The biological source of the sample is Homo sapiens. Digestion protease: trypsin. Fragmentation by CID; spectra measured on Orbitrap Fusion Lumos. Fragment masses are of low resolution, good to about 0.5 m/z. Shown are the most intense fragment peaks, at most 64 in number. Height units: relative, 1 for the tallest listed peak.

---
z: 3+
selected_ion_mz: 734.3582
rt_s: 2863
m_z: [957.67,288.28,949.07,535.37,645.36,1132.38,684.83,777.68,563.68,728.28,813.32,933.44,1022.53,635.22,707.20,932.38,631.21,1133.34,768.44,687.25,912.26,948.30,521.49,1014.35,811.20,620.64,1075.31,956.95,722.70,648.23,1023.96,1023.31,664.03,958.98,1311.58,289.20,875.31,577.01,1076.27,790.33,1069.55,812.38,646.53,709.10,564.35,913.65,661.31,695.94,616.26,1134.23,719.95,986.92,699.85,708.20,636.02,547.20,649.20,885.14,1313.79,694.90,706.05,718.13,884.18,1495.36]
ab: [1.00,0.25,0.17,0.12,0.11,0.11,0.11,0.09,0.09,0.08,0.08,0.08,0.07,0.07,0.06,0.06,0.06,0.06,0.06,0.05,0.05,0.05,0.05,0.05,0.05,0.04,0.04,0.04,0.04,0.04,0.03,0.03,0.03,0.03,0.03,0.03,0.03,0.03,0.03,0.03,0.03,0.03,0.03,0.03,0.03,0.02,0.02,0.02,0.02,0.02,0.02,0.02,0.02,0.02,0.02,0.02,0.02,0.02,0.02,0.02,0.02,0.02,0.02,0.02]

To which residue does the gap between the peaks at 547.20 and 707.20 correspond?
Measured gap 160.00 versus residue mass 160.03: a match to cysteine (C) with carbamidomethylation.

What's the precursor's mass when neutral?
2200.053 Da; that is (m/z − 1.00728) times 3.

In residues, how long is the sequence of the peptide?
Residue count: 17.

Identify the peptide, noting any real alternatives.
[+304.2071]-EIC[+57.0215]PAGHGYTYASSDIR
ID confidence: high

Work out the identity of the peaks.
{"b7++": 535.37, "b2": 547.20, "b8++": 563.68, "y5": 577.01, "y6-NH3": 631.21, "y11++": 635.22, "b9++": 645.36, "y6": 648.23, "y6 isotope": 649.20, "b10++": 695.94, "b3": 707.20, "b3 isotope": 708.20, "b11++": 777.68, "y7": 811.20, "y7 isotope": 812.38, "b5": 875.31, "y8": 912.26, "b6": 932.38, "b15-H2O++": 948.30, "b15++": 957.67, "b7": 1069.55, "y9": 1075.31, "y9 isotope": 1076.27, "y10": 1132.38, "y10 isotope": 1133.34}

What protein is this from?
Latent-transforming growth factor beta-binding protein 2 (LTBP2, Q14767), residues 722 to 738.

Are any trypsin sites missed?
None.